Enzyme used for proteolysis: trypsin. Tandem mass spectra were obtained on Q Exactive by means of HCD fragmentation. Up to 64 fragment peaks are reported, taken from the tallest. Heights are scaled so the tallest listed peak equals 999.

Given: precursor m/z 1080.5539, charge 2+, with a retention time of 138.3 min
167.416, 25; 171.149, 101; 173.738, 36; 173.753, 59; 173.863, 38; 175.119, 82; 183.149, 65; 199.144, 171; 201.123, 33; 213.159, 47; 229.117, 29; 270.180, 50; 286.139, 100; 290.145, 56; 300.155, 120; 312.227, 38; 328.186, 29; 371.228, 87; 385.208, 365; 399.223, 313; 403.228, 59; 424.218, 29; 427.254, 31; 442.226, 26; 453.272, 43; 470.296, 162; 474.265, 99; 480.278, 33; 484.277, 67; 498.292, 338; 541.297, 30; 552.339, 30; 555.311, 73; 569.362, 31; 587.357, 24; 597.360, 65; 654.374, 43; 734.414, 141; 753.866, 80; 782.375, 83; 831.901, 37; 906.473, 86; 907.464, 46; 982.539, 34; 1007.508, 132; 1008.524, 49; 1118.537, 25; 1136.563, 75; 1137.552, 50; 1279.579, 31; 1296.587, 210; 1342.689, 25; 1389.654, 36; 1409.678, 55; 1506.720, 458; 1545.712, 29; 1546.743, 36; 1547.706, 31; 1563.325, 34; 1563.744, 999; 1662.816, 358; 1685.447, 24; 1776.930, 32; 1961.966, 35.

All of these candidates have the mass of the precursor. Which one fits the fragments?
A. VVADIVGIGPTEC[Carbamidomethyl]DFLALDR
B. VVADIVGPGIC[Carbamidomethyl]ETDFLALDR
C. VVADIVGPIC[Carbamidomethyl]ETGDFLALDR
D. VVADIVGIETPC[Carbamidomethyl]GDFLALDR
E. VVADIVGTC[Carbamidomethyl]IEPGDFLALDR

Candidate C.

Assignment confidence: 0.99
Marked peaks: a2 171.149, y1 175.119, b2 199.144, internal-DI-CO 201.123, internal-IV 213.159, internal-DI 229.117, b3 270.180, internal-VAD 286.139, y2 290.145, internal-ADI 300.155, internal-DIV 328.186, b4 385.208, internal-VADI 399.223, y3 403.228, a5 470.296, y4 474.265, b5-H2O 480.278, b5 498.292, a6 569.362, y5 587.357, b6 597.360, b7 654.374, y6 734.414, y13^2 753.866, y14^2 782.375, y15^2 831.901, y8 906.473, y9 1007.508, y10-H2O 1118.537, y10 1136.563, y11 1296.587, y12 1409.678, y13 1506.720, y14 1563.744, y15 1662.816, y18 1961.966